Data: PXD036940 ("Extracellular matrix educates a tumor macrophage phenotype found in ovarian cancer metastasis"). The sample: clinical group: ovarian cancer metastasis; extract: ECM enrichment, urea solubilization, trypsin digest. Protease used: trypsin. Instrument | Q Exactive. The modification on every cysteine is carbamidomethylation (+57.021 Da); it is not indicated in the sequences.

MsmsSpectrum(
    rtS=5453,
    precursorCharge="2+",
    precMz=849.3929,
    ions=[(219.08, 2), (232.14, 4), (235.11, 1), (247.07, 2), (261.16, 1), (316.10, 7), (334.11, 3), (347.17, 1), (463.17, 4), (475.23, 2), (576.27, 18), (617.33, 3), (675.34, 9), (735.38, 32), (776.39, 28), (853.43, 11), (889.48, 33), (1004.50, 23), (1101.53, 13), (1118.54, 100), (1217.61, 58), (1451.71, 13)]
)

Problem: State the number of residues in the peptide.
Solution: Length: 15 residues.

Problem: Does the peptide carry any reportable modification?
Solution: Yes, it bears deamidation on N1.

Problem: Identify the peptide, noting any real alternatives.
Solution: N[+0.9840]MSFVNDLTVTQDGR (almost certain, 98%)

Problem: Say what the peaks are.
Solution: 219.08: a2; 232.14: y2; 235.11: int. SF; 247.07: b2; 316.10: b3-H2O; 334.11: b3; 347.17: y3; 463.17: b4-H2O; 475.23: y4; 576.27: y5; 675.34: y6; 776.39: y7; 889.48: y8; 1004.50: y9; 1118.54: y10; 1217.61: y11; 1451.71: y13

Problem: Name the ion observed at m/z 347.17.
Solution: That's y3 at m/z 347.17, in other words the last 3 residues (DGR), charge 1+.